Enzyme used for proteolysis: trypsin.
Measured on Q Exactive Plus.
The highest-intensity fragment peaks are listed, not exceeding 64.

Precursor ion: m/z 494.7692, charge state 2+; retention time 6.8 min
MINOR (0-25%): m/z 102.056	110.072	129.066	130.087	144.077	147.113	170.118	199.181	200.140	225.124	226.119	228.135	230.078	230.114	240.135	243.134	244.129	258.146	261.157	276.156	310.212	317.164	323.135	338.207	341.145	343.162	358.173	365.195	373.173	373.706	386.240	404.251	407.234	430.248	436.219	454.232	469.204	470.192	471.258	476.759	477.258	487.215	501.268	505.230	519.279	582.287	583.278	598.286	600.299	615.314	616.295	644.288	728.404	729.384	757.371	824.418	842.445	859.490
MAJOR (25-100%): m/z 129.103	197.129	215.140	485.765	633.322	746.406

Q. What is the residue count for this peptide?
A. Number of residues: 8.

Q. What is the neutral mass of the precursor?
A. Result 987.524 Da; calc: (m/z − 1.00728) × 2.

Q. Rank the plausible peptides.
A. EIINDKEK
Chance of being right: 99%

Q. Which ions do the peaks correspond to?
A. 147.11 [y1]; 276.16 [y2]; 404.25 [y3]; 519.28 [y4]; 633.32 [y5]; 317.16 [y5++]; 746.41 [y6]; 373.71 [y6++]; 859.49 [y7]; 430.25 [y7++]; 243.13 [b2]; 129.10 [y1-H2O]; 130.09 [y1-NH3]; 258.15 [y2-H2O]; 386.24 [y3-H2O]; 501.27 [y4-H2O]; 615.31 [y5-H2O]; 616.30 [y5-NH3]; 729.38 [y6-NH3]; 365.20 [y6-NH3++]; 225.12 [b2-H2O]; 338.21 [b3-H2O]; 824.42 [b7-H2O]; 102.06 [a1]; 215.14 [a2]; 485.77 [parent-H2O++]; 200.14 [int(IN-CO)]; 228.14 [int(IN)]; 230.08 [int(ND)]; 244.13 [int(DK)]; 343.16 [int(IND)]; 358.17 [int(NDK)]; 373.17 [int(DKE)]; 471.26 [int(INDK)]; 487.22 [int(NDKE)]

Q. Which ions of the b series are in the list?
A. b2.

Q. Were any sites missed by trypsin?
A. Yes; the enzyme missed 1, after K6.

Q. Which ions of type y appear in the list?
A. y1, y2, y3, y4, y5, y6 and y7.

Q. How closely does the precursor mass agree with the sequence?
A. The computed m/z is 494.7691; the error is therefore +0.2 ppm.